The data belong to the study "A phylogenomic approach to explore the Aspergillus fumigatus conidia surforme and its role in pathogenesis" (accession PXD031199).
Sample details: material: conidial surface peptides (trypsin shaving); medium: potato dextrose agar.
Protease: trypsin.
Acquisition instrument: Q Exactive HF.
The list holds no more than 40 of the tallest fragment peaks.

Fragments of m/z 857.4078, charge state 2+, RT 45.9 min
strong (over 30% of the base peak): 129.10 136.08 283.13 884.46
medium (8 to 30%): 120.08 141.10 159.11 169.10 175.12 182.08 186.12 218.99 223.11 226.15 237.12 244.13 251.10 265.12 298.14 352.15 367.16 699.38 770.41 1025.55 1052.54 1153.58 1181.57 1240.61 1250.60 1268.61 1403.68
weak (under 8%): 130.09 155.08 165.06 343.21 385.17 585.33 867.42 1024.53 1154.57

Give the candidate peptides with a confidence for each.
SVRIENANPAESYTY
How sure: 99%

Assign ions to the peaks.
136.08: Imm-Y | 159.11: a_2 | 169.10: b_2-H2O | 182.08: y_1 | 223.11: int. SY-CO | 251.10: int. SY | 265.12: y_2-H2O | 283.13: y_2 | 298.14: int. PAE | 343.21: b_3 | 385.17: int. PAES | 585.33: b_5 | 699.38: b_6 | 770.41: b_7 | 867.42: b_8-NH3 | 884.46: b_8 | 1052.54: b_10 | 1181.57: b_11 | 1250.60: b_12-H2O | 1268.61: b_12

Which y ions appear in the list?
y1 and y2.

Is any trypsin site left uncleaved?
The chain stayed uncut after R3, which makes 1.

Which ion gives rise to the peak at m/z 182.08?
Ion y_1 is the peak at m/z 182.08: the last residue (Y), charge 1+.

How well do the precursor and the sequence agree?
The theoretical m/z is 857.4076, which gives an error of +0.3 ppm.